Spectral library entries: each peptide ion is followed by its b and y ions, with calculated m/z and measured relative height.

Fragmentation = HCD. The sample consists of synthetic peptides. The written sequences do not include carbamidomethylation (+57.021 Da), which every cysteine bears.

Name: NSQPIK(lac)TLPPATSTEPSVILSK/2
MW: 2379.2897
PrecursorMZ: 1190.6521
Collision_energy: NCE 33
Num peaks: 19
147.113 31 y1
202.082 50 b2
234.145 137 y2
330.141 185 b3
347.229 109 y3
427.194 48 b4
460.313 111 y4
540.278 50 b5
713.893 43 y14^2
740.394 44 b6
743.466 440 y7
872.509 63 y8
973.556 63 y9
1060.589 70 y10
1161.636 44 y11
1232.673 83 y12
1329.726 153 y13
1426.779 999 y14
1539.863 59 y15

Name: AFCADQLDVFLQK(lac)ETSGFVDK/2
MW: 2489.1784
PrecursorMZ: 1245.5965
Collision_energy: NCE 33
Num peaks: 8
147.113 995 y1
262.140 793 y2
508.277 611 y4
652.330 793 y6
753.378 687 y7
1082.536 928 y9
1323.679 943 y11
1470.747 999 y12

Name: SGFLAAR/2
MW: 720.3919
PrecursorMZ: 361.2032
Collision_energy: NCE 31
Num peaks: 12
145.061 212 b2
175.119 471 y1
215.642 25 y4^2
246.156 856 y2
289.176 76 y5^2
292.129 266 b3
317.193 917 y3
405.213 13 b4
430.277 999 y4
476.250 14 b5
577.346 354 y5
634.367 151 y6